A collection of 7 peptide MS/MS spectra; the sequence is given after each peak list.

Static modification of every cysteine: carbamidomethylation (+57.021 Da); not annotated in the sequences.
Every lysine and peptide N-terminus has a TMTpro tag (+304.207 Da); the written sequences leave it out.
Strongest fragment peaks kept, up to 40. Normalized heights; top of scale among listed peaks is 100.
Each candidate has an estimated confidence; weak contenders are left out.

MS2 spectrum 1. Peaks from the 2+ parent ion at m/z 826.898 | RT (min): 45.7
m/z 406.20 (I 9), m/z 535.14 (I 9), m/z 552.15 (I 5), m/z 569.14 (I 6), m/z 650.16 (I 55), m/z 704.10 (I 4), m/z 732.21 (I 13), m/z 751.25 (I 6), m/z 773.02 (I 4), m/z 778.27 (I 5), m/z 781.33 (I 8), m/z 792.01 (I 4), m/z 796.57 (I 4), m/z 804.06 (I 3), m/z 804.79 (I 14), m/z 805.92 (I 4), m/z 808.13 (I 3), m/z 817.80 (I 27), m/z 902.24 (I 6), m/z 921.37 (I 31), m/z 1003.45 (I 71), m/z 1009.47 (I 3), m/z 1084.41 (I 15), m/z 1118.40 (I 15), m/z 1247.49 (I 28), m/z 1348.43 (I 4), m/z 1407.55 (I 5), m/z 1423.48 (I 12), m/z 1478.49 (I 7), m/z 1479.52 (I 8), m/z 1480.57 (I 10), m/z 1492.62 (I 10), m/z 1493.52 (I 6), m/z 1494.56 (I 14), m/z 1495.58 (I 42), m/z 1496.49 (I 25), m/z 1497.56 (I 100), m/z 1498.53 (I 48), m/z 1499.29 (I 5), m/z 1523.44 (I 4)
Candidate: TEDTAVYYCAR
Confidence: near certain
Modified residues: only the fixed ones; Chemical formula: C65[13C]7H110N16[15N]2O24S; Bond coverage: 8 of 10; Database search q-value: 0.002; Stretches of unproven order: A5-V6, Y8-C9
Ions assigned: 406.20 b1, 535.14 b2, 552.15 y4-NH3, 569.14 y4, 650.16 b3, 732.21 y5, 751.25 b4, 817.80 precursor-H2O 2+, 902.24 y7, 921.37 b6, 1003.45 y8, 1084.41 b7, 1118.40 y9, 1247.49 b8 or y10, 1407.55 b9, 1478.49 b10, 1479.52 b10 isotope

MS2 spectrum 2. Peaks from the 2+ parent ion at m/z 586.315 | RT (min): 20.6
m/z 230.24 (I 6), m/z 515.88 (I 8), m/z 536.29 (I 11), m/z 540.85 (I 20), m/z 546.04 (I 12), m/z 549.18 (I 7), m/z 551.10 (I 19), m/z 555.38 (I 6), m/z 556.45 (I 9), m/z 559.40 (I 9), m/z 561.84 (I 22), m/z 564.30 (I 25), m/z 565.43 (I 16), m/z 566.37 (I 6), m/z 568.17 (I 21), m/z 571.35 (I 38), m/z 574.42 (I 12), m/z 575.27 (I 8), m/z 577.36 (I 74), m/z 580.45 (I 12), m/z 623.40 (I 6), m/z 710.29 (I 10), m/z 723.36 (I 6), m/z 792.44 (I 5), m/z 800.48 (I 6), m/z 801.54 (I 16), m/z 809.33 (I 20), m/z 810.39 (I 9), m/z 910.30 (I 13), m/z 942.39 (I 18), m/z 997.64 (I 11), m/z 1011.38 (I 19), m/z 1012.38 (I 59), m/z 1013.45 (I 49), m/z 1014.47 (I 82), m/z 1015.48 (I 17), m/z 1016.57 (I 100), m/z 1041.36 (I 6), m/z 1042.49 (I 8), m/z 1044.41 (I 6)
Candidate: GSSSSVTSR
Confidence: near certain
Modified residues: only the fixed ones; Chemical formula: C40[13C]7H83N13[15N]2O19; Bond coverage: 7 of 8; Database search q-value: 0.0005; Stretches of unproven order: G1-S2
Ions assigned: 536.29 b3, 549.18 y5, 577.36 precursor-H2O 2+, 623.40 b4, 710.29 b5, 723.36 y7, 792.44 y8-H2O, 809.33 b6, 910.30 b7, 997.64 b8

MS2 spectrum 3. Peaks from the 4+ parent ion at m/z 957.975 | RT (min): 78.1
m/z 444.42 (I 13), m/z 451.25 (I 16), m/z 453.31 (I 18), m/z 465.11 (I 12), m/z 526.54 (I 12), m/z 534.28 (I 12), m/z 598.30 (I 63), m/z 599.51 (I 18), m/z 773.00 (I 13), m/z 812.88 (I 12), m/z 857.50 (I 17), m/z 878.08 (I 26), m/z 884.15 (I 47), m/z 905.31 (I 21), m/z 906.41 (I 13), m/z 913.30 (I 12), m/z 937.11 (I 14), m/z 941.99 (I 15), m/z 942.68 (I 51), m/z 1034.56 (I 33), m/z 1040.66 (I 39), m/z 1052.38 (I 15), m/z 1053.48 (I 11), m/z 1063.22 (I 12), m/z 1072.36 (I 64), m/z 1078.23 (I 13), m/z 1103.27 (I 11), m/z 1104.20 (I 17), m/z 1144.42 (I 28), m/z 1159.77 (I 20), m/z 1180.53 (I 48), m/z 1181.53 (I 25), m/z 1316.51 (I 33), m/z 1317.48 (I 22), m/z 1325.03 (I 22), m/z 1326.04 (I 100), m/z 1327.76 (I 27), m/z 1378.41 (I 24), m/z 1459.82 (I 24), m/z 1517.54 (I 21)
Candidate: CPETLFQPSFIGM[Oxidation]ESAGIHETTYNSIM[Oxidation]K
Confidence: very likely
Modified residues: oxidation on M13 and oxidation on M27; Chemical formula: C156[13C]14H264N36[15N]4O53S3; Bond coverage: 9 of 27; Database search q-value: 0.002; Stretches of unproven order: P2-L5, P8-F10, G12-A16, G17-I26
Ions assigned: 451.25 y1, 453.31 b5 2+, 465.11 b1, 534.28 a2, 598.30 y2, 812.88 b11 2+, 857.50 y12 2+, 884.15 y21 3+, 905.31 b5, 906.41 b5 isotope, 1034.56 b6-H2O, 1052.38 b6, 1053.48 b6 isotope, 1078.23 b17-H2O 2+, 1103.27 y17 2+, 1159.77 y18 2+, 1180.53 b7, 1181.53 b7 isotope, 1325.03 y21 2+

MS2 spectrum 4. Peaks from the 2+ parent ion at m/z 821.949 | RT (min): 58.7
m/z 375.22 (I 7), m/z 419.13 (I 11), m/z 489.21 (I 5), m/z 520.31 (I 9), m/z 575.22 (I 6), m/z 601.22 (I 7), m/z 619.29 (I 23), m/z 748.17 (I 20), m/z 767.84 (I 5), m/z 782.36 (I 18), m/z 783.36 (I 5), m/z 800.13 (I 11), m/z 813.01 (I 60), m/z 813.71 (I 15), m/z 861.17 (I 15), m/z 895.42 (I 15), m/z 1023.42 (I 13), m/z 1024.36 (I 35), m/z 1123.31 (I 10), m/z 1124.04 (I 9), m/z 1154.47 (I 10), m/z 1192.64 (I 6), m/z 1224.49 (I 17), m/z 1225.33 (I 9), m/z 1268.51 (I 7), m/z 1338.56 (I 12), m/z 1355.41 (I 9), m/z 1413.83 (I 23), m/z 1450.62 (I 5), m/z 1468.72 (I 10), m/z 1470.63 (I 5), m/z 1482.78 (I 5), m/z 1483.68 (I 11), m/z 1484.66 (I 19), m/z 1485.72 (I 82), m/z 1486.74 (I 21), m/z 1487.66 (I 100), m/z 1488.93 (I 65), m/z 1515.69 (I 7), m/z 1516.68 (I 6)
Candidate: NTVYLQMNSLR
Confidence: very likely
Modified residues: only the fixed ones; Chemical formula: C65[13C]7H120N18[15N]2O21S; Bond coverage: 10 of 10; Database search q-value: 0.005; Stretches of unproven order: none
Ions assigned: 375.22 y3, 419.13 b1, 489.21 y4, 520.31 b2, 601.22 b3-H2O, 619.29 b3, 748.17 y6, 782.36 b4, 783.36 b4 isotope, 813.01 precursor-H2O 2+, 813.71 precursor-NH3 2+, 861.17 y7, 895.42 b5, 1023.42 b6, 1024.36 y8, 1123.31 y9, 1154.47 b7, 1224.49 y10, 1225.33 y10 isotope, 1268.51 b8, 1338.56 b9-NH3, 1355.41 b9, 1450.62 b10-H2O, 1468.72 b10

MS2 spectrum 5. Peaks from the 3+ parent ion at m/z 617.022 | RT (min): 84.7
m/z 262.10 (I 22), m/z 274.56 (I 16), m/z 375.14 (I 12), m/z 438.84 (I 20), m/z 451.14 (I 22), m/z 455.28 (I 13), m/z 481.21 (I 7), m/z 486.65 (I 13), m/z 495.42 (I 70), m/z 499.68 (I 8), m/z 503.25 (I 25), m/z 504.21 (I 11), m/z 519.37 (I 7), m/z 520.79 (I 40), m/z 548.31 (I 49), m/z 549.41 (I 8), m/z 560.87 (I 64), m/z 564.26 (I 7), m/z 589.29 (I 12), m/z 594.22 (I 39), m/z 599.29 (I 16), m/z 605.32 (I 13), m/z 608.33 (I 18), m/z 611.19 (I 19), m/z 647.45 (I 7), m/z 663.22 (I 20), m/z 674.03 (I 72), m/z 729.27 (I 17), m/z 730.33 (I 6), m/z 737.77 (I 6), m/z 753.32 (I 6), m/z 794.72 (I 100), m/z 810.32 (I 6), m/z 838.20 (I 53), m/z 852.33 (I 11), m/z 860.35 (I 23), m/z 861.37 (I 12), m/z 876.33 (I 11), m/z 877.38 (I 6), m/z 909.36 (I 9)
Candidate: TIQNDIMLLQLSR
Confidence: very likely
Modified residues: only the fixed ones; Chemical formula: C74[13C]7H142N20[15N]2O24S; Bond coverage: 9 of 12; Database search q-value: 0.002; Stretches of unproven order: T1-I2, N4-D5
Ions assigned: 262.10 y2, 375.14 y3, 438.84 b5 2+, 495.42 b6 2+, 503.25 y4, 504.21 y4 isotope, 519.37 b2, 560.87 b7 2+, 599.29 y5-NH3, 608.33 b8-H2O 2+, 611.19 precursor-H2O 3+, 647.45 b3, 674.03 b9 2+, 737.77 b10 2+, 794.72 b11 2+, 838.20 b12 2+, 860.35 y7, 861.37 y7 isotope, 876.33 b5, 877.38 b5 isotope

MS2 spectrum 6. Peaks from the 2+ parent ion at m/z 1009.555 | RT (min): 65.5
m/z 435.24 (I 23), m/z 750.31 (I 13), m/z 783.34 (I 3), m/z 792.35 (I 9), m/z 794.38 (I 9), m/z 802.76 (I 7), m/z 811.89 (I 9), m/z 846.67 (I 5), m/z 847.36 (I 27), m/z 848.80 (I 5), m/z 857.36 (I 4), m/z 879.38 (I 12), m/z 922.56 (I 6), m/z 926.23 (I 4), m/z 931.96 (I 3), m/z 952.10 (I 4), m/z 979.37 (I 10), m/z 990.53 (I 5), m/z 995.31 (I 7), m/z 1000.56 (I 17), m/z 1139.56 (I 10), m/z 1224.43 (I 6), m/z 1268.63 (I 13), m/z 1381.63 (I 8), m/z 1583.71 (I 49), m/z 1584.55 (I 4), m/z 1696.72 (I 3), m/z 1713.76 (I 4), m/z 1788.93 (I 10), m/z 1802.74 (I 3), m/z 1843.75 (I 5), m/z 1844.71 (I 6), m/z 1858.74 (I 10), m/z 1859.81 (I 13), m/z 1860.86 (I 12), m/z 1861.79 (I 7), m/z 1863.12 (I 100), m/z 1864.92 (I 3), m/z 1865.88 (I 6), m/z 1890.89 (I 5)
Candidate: GKSEEELSDLFR
Confidence: near certain
Modified residues: only the fixed ones; Chemical formula: C76[13C]14H146N18[15N]4O29; Bond coverage: 7 of 11; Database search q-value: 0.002; Stretches of unproven order: G1-K2, S3-E5, S8-D9
Ions assigned: 435.24 y3, 750.31 y6, 792.35 b9 2+, 794.38 b2, 848.80 b10 2+, 879.38 y7, 922.56 b11 2+, 990.53 y8-H2O, 1000.56 precursor-H2O 2+, 1139.56 b5, 1224.43 y10, 1268.63 b6, 1381.63 b7, 1583.71 b9, 1584.55 b9 isotope, 1696.72 b10

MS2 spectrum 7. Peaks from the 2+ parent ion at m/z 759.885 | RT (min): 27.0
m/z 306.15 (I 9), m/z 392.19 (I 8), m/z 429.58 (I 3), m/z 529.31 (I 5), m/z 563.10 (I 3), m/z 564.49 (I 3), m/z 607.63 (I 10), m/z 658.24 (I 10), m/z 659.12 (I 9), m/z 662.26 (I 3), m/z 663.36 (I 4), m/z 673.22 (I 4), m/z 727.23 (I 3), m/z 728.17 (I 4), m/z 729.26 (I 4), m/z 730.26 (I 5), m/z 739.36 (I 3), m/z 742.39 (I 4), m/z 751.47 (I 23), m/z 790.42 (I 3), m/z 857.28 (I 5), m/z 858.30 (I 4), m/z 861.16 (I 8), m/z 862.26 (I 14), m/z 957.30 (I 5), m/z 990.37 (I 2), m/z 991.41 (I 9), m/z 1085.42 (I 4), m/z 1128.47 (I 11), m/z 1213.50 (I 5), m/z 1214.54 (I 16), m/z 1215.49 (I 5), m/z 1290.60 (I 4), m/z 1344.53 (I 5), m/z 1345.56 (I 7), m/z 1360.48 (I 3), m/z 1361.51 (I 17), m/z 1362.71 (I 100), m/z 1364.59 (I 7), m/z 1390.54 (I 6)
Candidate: SHEAQVQEMR
Confidence: near certain
Modified residues: only the fixed ones; Chemical formula: C56[13C]7H104N18[15N]2O21S; Bond coverage: 8 of 9; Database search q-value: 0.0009; Stretches of unproven order: Q7-E8
Ions assigned: 306.15 y2, 392.19 b1, 529.31 b2, 563.10 y4, 607.63 b8 2+, 658.24 b3, 662.26 y5, 729.26 b4, 790.42 y6, 857.28 b5, 858.30 b5 isotope, 861.16 y7, 990.37 y8, 1213.50 b8, 1344.53 b9

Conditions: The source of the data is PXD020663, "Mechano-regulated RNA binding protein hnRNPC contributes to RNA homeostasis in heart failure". Source organism: Homo sapiens. Digested with trypsin. These are CID spectra acquired on Orbitrap Fusion Lumos. Expect fragment mass errors of up to 0.5 m/z.